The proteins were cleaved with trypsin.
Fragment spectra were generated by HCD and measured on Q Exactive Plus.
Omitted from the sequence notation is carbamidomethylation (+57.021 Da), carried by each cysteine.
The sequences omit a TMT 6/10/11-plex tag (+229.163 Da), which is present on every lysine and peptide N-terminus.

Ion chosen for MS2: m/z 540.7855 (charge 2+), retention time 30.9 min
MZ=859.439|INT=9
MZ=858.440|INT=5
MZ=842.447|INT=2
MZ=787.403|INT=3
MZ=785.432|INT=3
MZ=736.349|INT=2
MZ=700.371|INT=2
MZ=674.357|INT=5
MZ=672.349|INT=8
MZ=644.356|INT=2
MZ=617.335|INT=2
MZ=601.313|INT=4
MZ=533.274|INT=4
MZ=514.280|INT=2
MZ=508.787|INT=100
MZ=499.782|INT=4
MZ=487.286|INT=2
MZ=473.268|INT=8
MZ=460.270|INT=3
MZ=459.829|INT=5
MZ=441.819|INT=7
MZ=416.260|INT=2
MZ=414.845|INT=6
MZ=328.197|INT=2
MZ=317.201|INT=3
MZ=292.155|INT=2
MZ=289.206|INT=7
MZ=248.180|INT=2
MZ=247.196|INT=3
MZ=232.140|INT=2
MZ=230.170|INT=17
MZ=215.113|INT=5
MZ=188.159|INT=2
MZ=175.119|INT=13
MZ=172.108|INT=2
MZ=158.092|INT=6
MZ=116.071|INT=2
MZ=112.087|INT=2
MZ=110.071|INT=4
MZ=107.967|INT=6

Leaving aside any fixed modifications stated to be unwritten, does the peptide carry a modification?
Yes, record oxidation on M2.

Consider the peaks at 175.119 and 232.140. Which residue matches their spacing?
Observed 57.021, residue mass 57.021, matched to glycine (G).

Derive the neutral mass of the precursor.
1079.556 Da, found by subtracting 1.00728 from the m/z and multiplying the difference by 2.

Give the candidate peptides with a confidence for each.
SM[+15.9949]NSALGR, 99%

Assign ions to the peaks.
112.087 (Imm-R-17), 158.092 (y1-17), 175.119 (y1), 215.113 (y2-17), 230.170 (intact tag), 232.140 (y2), 289.206 (a1), 317.201 (b1), 328.197 (y3-17), 416.260 (y4), 508.787 (precursor-64^2+), 514.280 (b3-64), 601.313 (b4-64), 617.335 (y6), 672.349 (b5-64), 700.371 (y7-64), 736.349 (b5), 785.432 (b6-64)

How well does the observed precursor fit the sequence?
theoretical_mz=540.7871; error=-2.9 ppm.